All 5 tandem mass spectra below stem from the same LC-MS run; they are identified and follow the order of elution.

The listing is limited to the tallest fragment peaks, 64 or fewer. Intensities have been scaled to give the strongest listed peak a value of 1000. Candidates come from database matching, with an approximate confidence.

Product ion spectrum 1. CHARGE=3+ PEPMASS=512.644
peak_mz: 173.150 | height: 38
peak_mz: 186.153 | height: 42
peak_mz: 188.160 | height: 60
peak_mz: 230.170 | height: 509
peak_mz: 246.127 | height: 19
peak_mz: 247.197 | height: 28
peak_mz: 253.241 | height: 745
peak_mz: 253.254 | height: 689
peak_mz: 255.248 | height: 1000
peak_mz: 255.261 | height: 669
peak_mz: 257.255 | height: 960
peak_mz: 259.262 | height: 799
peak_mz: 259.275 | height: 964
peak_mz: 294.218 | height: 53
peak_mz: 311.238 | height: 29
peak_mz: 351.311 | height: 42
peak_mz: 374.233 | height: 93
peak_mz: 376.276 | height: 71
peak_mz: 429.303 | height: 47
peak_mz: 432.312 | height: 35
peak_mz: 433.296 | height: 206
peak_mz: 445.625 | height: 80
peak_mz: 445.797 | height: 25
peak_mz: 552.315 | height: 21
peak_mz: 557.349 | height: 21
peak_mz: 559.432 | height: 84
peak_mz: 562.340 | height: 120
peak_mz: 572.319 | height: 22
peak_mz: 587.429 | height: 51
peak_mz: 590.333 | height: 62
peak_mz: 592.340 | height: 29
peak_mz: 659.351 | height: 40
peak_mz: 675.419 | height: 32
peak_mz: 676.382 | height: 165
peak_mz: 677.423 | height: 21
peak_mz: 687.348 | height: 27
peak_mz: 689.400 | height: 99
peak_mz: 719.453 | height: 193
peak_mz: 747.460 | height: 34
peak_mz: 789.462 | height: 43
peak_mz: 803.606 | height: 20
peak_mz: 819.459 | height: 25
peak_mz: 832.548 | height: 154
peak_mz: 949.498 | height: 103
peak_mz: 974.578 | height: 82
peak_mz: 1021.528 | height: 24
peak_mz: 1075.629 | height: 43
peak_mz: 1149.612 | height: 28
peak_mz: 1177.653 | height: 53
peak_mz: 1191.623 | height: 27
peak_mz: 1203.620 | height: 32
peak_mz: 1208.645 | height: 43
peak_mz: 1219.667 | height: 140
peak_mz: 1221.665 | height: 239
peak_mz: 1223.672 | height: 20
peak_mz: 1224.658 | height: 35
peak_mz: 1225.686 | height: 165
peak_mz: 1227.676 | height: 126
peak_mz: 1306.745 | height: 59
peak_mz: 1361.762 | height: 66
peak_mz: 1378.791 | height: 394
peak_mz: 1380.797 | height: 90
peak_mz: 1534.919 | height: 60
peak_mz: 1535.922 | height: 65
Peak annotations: 376.276 y(1) +K[TMT6plex] | 433.296 y(2) +G | 562.340 y(3) +E | 676.382 y(4) +N | 789.462 y(5) +I | 949.498 y(6) +C[Carbamidomethyl] | 587.429 b(1) +[TMT6plex]-K[TMT6plex] | 294.218 b(1)²⁺ | 747.460 b(2) +C[Carbamidomethyl] | 374.233 b(2)²⁺ | 974.578 b(4) +IN | 552.315 b(5)²⁺ +E | 659.351 y(4)-NH3 | 572.319 b(6)-NH3²⁺ | 559.432 a(1) | 832.548 a(3) | 1535.922 p | 230.170 intact tag
Possible sequences:
#1 [TMT6plex]-K[TMT6plex]C[Carbamidomethyl]INEGK[TMT6plex] (0.90)
Matched intensity: 19%; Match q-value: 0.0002; Protein: NADH dehydrogenase (Ubiquinone) 1 alpha subcomplex subunit 8 (MGAL_10B040702, A0A8B6DFL9); Organism: Mytilus galloprovincialis

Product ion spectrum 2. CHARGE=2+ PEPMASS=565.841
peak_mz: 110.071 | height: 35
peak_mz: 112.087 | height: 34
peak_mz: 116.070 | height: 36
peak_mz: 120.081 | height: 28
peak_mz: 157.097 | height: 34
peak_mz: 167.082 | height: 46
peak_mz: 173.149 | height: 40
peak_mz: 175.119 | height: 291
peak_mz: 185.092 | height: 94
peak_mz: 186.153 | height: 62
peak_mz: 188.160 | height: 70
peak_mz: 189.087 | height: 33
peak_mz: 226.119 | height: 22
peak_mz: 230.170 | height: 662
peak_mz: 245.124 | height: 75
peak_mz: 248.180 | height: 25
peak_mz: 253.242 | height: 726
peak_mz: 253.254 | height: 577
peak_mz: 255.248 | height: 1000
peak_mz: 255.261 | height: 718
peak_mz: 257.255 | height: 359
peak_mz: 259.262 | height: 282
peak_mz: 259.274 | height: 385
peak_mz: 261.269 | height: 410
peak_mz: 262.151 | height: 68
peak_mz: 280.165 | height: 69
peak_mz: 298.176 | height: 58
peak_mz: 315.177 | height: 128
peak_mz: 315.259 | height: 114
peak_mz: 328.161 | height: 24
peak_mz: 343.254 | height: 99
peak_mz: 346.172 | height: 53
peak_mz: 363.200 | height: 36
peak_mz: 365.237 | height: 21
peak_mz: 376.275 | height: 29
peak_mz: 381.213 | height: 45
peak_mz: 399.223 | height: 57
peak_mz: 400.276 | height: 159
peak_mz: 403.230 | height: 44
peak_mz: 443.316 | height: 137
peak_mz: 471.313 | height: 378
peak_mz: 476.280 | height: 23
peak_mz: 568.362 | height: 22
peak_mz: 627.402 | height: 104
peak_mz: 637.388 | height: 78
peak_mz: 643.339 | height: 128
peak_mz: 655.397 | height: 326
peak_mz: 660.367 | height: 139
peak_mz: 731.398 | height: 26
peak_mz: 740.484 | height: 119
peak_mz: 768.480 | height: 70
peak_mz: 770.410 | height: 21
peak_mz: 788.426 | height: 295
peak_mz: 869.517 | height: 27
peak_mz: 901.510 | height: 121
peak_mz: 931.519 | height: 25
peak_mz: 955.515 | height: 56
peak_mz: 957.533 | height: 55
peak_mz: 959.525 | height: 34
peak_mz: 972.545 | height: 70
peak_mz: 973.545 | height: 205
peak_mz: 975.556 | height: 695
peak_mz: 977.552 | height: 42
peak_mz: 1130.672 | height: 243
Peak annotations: 175.119 y(1) +R | 262.151 y(2) +S | 363.200 y(3) +T | 476.280 y(4) +L | 660.367 y(6) +PS | 731.398 y(7) +A | 788.426 y(8) +G | 343.254 b(1) +[TMT6plex]-L | 400.276 b(2) +G | 471.313 b(3) +A | 568.362 b(4) +P | 655.397 b(5) +S | 768.480 b(6) +L | 245.124 y(2)-NH3 | 346.172 y(3)-NH3 | 643.339 y(6)-NH3 | 770.410 y(8)-H2O | 637.388 b(5)-H2O | 315.259 a(1) | 443.316 a(3) | 627.402 a(5) | 740.484 a(6) | 1130.672 p | 226.119 internal GAP | 280.165 internal PSL-H2O | 298.176 internal PSL | 399.223 internal PSLT | 112.087 immonium R-NH3 | 230.170 intact tag
Possible sequences:
#1 [TMT6plex]-LGAPSLTSR (0.99)
Matched intensity: 37%; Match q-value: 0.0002; Protein: Serine hydroxymethyltransferase (MGAL_10B048734, A0A8B6GKD8); Organism: Mytilus galloprovincialis

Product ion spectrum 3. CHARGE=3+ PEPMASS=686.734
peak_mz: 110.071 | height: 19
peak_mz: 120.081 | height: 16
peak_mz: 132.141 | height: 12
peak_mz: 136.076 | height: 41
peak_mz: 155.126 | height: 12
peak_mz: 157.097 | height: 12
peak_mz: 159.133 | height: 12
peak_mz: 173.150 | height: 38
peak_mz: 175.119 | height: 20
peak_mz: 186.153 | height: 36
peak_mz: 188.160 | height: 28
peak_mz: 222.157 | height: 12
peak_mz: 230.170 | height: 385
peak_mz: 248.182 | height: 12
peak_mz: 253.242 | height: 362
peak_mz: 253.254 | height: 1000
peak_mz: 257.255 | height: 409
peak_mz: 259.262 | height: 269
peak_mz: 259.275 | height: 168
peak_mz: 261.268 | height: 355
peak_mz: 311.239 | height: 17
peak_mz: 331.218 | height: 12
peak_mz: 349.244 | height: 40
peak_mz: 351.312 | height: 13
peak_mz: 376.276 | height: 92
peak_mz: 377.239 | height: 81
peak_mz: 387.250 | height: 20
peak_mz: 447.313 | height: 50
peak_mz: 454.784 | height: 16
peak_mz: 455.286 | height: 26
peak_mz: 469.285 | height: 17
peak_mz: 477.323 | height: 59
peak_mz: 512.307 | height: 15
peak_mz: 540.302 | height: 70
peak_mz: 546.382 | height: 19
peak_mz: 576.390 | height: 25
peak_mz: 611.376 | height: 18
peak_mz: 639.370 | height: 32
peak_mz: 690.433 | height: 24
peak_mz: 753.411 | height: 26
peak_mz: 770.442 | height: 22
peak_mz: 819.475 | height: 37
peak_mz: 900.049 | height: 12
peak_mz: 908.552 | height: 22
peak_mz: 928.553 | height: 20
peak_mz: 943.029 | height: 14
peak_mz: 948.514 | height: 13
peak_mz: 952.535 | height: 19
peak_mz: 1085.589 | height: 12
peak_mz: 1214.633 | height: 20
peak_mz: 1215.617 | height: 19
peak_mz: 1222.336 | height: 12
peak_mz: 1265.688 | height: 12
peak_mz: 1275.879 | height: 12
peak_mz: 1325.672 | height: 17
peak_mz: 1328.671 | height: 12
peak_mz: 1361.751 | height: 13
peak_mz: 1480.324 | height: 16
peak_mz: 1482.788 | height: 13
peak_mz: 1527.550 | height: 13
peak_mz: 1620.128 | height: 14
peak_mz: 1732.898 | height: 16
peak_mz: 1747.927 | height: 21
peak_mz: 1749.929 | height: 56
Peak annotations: 376.276 y(1) +K[TMT6plex] | 477.323 y(2) +T | 576.390 y(3) +V | 690.433 y(4) +N | 819.475 y(5) +E | 948.514 y(6) +E | 377.239 b(1) +[TMT6plex]-F | 540.302 b(2) +Y | 639.370 b(3) +V | 753.411 b(4) +N | 1482.788 b(8) | 349.244 a(1) | 512.307 a(2) | 611.376 a(3) | 120.081 immonium F | 136.076 immonium Y | 230.170 intact tag
Possible sequences:
#1 [TMT6plex]-FYVNK[TMT6plex]EENVTK[TMT6plex] (0.90)
Matched intensity: 23%; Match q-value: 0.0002; Protein: Tudor domain-containing protein 1/4/6/7 (MGAL_10B019695, A0A8B6FKG4); Organism: Mytilus galloprovincialis

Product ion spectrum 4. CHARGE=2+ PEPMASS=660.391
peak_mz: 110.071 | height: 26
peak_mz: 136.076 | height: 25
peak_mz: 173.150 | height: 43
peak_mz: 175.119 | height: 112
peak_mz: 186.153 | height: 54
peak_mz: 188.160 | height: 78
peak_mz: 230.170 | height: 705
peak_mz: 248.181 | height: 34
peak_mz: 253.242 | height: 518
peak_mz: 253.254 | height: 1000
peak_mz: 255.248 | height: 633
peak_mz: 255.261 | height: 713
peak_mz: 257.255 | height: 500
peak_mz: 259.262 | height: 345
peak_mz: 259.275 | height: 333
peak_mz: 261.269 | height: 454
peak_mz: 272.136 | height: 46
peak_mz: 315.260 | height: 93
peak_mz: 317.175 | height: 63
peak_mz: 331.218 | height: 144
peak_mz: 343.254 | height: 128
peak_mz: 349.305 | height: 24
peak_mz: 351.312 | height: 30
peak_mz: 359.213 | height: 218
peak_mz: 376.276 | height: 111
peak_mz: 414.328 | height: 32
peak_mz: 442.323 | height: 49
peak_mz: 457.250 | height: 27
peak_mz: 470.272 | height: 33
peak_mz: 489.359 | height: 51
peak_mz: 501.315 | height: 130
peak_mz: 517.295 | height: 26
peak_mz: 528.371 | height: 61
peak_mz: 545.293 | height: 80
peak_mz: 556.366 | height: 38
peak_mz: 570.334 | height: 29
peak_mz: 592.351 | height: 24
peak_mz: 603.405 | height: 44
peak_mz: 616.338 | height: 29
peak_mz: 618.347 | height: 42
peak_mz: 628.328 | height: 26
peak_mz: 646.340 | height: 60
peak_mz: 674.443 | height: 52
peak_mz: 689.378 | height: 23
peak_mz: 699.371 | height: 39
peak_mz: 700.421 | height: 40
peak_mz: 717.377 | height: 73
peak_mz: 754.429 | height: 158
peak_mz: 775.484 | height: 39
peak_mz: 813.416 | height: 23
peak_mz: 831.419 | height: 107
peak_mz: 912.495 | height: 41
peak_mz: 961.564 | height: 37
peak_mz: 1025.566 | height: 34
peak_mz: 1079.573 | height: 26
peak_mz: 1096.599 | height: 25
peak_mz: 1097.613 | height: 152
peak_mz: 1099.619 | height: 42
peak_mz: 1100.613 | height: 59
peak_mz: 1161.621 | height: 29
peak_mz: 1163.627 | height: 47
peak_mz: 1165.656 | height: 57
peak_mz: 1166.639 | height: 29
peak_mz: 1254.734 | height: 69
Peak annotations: 376.276 y(1) +K[TMT6plex] | 489.359 y(2) +L | 603.405 y(3) +N | 674.443 y(4) +A | 775.484 y(5) +T | 961.564 y(6) +W | 359.213 b(1) +[TMT6plex]-E | 545.293 b(2) +W | 646.340 b(3) +T | 717.377 b(4) +A | 831.419 b(5) +N | 628.328 b(3)-H2O | 699.371 b(4)-H2O | 813.416 b(5)-H2O | 331.218 a(1) | 517.295 a(2) | 618.347 a(3) | 689.378 a(4) | 230.170 intact tag
Possible sequences:
#1 [TMT6plex]-EWTANLK[TMT6plex] (0.90)
Matched intensity: 23%; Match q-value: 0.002; Protein: Translation initiation factor 4E (MGAL_10B077300, A0A8B6BYL3); Organism: Mytilus galloprovincialis

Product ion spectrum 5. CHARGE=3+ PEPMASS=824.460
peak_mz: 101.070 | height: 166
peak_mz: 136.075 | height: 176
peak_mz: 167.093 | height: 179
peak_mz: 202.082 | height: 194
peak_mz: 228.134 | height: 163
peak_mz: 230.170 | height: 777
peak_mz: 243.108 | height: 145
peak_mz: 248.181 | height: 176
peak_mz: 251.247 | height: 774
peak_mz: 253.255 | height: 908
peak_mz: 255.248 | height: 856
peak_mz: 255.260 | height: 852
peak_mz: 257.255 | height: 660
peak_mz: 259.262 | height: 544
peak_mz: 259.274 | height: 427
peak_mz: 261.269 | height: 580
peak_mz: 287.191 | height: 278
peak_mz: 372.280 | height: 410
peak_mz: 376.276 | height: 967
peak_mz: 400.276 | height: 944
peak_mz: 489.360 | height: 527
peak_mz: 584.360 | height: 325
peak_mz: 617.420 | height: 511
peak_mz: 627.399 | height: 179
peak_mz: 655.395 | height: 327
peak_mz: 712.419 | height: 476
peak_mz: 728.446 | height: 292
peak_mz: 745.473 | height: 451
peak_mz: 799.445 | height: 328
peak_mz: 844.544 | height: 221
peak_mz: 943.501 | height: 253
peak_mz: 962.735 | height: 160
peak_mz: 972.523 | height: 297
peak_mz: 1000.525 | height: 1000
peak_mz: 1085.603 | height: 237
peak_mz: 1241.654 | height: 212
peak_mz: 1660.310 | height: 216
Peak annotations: 376.276 y(1) +K[TMT6plex] | 489.360 y(2) +L | 617.420 y(3) +Q | 745.473 y(4) +Q | 844.544 y(5) +V | 287.191 b(1) +[TMT6plex]-G | 400.276 b(2) +I | 584.360 b(4) +PS | 655.395 b(5) +A | 712.419 b(6) +G | 799.445 b(7) +S | 943.501 b(9) +SG | 1000.525 b(10) +G | 1241.654 b(12) +LQ | 728.446 y(4)-NH3 | 372.280 a(2) | 627.399 a(5) | 972.523 a(10) | 202.082 internal NS | 228.134 internal VQ | 243.108 internal QN | 101.070 immonium Q | 230.170 intact tag
Possible sequences:
#1 [TMT6plex]-GIPSAGSSGGLQNNSAVQQLK[TMT6plex] (0.99)
Matched intensity: 58%; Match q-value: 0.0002; Protein: Programmed cell death 6-interacting protein (MGAL_10B068196, A0A8B6D9E3); Organism: Mytilus galloprovincialis

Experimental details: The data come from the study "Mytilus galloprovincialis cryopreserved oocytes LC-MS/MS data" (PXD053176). The sample was obtained from Mytilus galloprovincialis. enzyme=trypsin. Which instrument? LTQ Orbitrap Elite.